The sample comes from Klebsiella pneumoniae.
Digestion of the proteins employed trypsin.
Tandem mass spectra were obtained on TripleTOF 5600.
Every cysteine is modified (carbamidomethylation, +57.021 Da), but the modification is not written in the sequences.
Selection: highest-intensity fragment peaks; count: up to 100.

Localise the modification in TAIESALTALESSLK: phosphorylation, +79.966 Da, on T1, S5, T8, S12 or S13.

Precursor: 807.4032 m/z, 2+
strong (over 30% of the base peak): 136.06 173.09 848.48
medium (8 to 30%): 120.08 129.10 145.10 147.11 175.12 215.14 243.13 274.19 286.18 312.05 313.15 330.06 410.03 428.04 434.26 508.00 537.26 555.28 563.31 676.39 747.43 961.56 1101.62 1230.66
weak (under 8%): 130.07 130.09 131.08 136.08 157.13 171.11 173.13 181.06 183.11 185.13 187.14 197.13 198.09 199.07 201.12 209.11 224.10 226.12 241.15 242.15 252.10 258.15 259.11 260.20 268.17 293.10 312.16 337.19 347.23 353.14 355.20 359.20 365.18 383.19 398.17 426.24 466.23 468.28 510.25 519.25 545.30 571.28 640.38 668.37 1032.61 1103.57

Fits S5, not T8: y8 at 848.48, y9 at 961.56 and y10 at 1032.61. Compatible with b2 at 173.09 and b3 at 286.18: S5. Not compatible: T1. The evidence from y4 at 434.26, y6 at 676.39 and y8 at 848.48 fits S5 and not S12. S5 is the site: TAIES(+79.97)ALTALESSLK.

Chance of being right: 99%
Peak assignments:
m/z 129.10: y1-H2O
m/z 130.09: y1-NH3
m/z 145.10: a2
m/z 147.11: y1
m/z 173.09: b2
m/z 260.20: y2
m/z 268.17: b3-H2O
m/z 286.18: b3
m/z 347.23: y3
m/z 434.26: y4
m/z 545.30: y5-H2O
m/z 555.28: b6-H3PO4
m/z 563.31: y5
m/z 668.37: b7-H3PO4
m/z 676.39: y6
m/z 747.43: y7
m/z 848.48: y8
m/z 961.56: y9
m/z 1032.61: y10
m/z 1101.62: y11-H3PO4
m/z 1230.66: y12-H3PO4